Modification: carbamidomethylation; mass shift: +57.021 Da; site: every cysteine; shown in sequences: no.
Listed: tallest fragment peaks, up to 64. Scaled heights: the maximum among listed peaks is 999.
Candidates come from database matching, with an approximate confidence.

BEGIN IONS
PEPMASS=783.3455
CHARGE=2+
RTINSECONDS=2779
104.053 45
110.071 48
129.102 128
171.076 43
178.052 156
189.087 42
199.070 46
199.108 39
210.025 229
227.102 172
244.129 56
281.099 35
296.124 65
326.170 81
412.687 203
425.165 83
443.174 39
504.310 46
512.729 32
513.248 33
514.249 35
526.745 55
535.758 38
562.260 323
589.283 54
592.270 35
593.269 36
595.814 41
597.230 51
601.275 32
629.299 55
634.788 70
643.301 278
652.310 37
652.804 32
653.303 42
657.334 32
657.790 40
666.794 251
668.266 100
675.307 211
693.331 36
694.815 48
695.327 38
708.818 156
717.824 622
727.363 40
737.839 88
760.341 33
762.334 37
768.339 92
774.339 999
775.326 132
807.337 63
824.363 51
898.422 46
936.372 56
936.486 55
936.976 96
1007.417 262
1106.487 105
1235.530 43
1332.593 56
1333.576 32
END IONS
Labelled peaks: y2 = 281.099, y4 = 597.230, y5 = 668.266, y6 = 824.363, y6++ = 412.687, y8++ = 512.729, y9++ = 562.260, y11++ = 675.307, b4 = 443.174, b8 = 898.422, b11++ = 643.301, b12++ = 708.818, y6-NH3 = 807.337, y7-NH3 = 936.372, y8-NH3 = 1007.417, y9-NH3 = 1106.487, y10-NH3 = 1235.530, y11-NH3 = 1332.593, y11-NH3++ = 666.794, b2-H2O = 199.070, b3-H2O = 296.124, b4-H2O = 425.165, b11-NH3++ = 634.788, a2 = 189.087, prec-H2O++ = 774.339, internal PE-CO = 199.108, internal PE = 227.102, internal PEV = 326.170, Imm-M = 104.053
Proposed peptide: ESPEVAERACRMM
How sure: 99%
Other contenders: none found
Monoisotopic mass: 1564.6796 Da
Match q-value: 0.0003
Species: Homo sapiens
Precursor neutral mass: 1564.676 Da
Termini: one end was not made by the enzyme
Residues whose order the peaks leave open: E1-S2, P3-E4, A6-E7, C10-R11

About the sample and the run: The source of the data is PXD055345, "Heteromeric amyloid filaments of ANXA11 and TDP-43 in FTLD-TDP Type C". The sample analysed here came from Homo sapiens. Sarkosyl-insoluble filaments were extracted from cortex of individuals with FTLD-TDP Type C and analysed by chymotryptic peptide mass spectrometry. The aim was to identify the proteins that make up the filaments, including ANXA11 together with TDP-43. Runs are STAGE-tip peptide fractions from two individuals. Enzyme: chymotrypsin. Which instrument and fragmentation? Q Exactive Plus and HCD.